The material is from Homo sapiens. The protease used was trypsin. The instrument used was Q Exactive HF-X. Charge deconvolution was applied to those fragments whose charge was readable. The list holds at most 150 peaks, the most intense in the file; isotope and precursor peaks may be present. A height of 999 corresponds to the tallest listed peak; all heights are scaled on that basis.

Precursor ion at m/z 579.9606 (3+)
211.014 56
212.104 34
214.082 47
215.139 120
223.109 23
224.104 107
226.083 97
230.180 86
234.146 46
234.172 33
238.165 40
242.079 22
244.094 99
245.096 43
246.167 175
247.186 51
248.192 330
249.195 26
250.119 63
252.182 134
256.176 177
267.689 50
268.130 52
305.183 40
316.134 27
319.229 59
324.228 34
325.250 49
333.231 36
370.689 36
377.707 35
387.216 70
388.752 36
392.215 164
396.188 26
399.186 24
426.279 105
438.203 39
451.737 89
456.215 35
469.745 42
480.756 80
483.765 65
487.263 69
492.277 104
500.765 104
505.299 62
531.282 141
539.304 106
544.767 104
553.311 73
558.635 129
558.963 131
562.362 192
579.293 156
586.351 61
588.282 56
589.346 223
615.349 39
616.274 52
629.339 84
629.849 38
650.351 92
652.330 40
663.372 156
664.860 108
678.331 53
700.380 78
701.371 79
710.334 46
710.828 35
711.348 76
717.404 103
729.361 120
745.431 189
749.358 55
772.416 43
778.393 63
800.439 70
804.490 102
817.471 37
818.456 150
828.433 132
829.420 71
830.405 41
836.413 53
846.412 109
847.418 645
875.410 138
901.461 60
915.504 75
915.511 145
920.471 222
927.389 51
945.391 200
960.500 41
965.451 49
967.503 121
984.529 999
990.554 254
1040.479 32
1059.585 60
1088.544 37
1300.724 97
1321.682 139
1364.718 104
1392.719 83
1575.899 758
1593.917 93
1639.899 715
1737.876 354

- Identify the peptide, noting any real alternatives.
    R[Label:13C(6)]R[Label:13C(6)]PS[Phospho]ALEADSPM[Oxidation]APK[Label:2H(4)]	secure

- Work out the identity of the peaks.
  m/z 230.180: y2-H2O
m/z 246.167: b4-H3PO4++
m/z 248.192: y2
m/z 249.195: y2 iso1
m/z 319.229: y3
m/z 325.250: b2
m/z 387.216: b6++
m/z 451.737: b7++
m/z 539.304: b10-H3PO4++
m/z 544.767: b9++
m/z 562.362: b5-H3PO4
m/z 586.351: y6-CH4SO
m/z 588.282: b10++
m/z 650.351: y6
m/z 710.334: b12++
m/z 772.416: y8-CH4SO
m/z 804.490: b7-H3PO4
m/z 836.413: y8
m/z 901.461: y9-CH4SO
m/z 965.451: y9
m/z 990.554: b9-H3PO4
m/z 1088.544: b9
m/z 1321.682: b12-H3PO4
m/z 1392.719: b13-H3PO4
m/z 1737.876: prec

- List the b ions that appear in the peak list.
  b2, b6, b7, b9, b10 and b12.